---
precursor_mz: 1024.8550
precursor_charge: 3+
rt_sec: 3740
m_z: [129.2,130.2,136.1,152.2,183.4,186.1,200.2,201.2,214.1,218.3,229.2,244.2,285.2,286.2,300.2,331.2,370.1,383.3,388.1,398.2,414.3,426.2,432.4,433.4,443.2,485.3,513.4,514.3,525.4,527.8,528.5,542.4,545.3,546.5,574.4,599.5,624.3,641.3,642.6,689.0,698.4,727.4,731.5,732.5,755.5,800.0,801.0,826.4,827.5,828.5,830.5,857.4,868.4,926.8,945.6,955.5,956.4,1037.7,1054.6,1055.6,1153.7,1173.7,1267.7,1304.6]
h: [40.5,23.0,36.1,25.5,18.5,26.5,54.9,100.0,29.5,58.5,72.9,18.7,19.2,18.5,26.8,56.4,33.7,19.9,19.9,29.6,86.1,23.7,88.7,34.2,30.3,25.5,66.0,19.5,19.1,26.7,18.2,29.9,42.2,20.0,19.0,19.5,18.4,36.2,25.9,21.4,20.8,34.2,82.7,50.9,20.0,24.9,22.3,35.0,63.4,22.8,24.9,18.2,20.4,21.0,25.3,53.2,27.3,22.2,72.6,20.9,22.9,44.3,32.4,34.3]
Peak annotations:
| m/z | ion |
|---|---|
| 218.3 | y2 |
| 331.2 | y3 |
| 432.4 | y4 |
| 545.3 | y5 |
| 731.5 | y6 |
| 830.5 | y7 |
| 1173.7 | y10 |
| 1304.6 | y11 |
| 229.2 | b2 |
| 300.2 | b3 |
| 513.4 | b5 |
| 641.3 | b6 |
| 698.4 | b7 |
| 827.5 | b8 |
| 955.5 | b9 |
| 1054.6 | b10 |
| 527.8 | b10++ |
| 1153.7 | b11 |
| 1267.7 | b12 |
| 129.2 | y1-H2O |
| 200.2 | y2-H2O |
| 624.3 | b6-NH3 |
| 201.2 | a2 |
| 485.3 | a5 |
| 414.3 | b4 or b8++ |
| 433.4 | y4 isotope |
| 514.3 | b5 isotope |
| 546.5 | y5 isotope |
| 732.5 | y6 isotope |
| 828.5 | b8 isotope |
| 956.4 | b9 isotope |
| 1055.6 | b10 isotope |
Peptide call: DIANVKGEQVVNIGSQDMNDNVWLTLAK as its M+1 isotope (70%) / DIANVKGEQVVNIGSQDMNDDVWLTLAK (20%)
More than one sequence is compatible with the scan.
Neutral mass: 3071.543 Da (M+1 peak)

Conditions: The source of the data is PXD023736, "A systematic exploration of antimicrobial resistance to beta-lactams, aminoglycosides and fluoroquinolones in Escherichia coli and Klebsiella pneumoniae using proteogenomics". Derived from Escherichia coli. Overnight Mueller-Hinton II broth cultures pelleted; lysis in deoxycholate buffer with heat and sonication, reduction, alkylation, acetone precipitation, trypsin digestion; nano-LC C18 90-min gradient, Orbitrap Fusion Lumos DDA, HCD with ion trap MS/MS. Recorded for this sample: material: cell pellet; medium: Mueller-Hinton II broth; time: overnight culture. Cleaved with trypsin. Instrument: Orbitrap Fusion Lumos; fragmentation: HCD. The fragment scans are low resolution (about ±0.5 m/z).